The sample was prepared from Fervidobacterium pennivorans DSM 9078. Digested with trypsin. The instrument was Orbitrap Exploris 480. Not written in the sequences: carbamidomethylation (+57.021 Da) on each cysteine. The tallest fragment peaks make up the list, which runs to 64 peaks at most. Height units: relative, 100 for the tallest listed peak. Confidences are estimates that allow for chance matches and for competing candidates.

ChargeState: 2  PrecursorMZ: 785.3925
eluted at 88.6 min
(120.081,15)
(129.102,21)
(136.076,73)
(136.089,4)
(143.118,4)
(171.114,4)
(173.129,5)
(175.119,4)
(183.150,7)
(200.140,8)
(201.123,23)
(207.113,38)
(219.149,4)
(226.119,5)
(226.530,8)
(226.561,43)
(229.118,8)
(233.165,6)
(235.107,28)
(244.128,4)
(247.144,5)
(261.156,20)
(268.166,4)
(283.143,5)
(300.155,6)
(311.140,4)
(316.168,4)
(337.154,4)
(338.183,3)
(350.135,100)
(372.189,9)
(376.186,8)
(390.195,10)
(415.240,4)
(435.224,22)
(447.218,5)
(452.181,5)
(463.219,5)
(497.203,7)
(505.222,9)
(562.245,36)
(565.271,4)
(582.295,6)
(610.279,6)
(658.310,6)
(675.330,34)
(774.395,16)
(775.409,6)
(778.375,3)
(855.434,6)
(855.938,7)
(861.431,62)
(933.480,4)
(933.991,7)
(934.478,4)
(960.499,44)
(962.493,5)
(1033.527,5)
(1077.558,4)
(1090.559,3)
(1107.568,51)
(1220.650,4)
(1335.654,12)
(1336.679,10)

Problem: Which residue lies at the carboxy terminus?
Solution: That is lysine (K).

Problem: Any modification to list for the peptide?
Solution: No, none.

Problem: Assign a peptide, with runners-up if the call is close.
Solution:
#1 YADIFVSVLGDENK: very high

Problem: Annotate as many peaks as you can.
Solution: y2 (261.156), y3 (390.195), y4 (505.222), y5 (562.245), y6 (675.330), y7 (774.395), y8 (861.431), y9 (960.499), y10 (1107.568), y11 (1220.650), b2 (235.107), b3 (350.135), b4 (463.219), b5 (610.279), y1-H2O (129.102), y2-NH3 (244.128), y3-H2O (372.189), y6-NH3 (658.310), b7-H2O (778.375), a2 (207.113), a4 (435.224), a5 (582.295), internal LG-CO (143.118), internal LG (171.114), internal DI-CO (201.123), internal FV-CO (219.149), internal DI (229.118), internal FV (247.144), internal ADI (300.155), internal DIF (376.186), imm F (120.081), imm Y (136.076)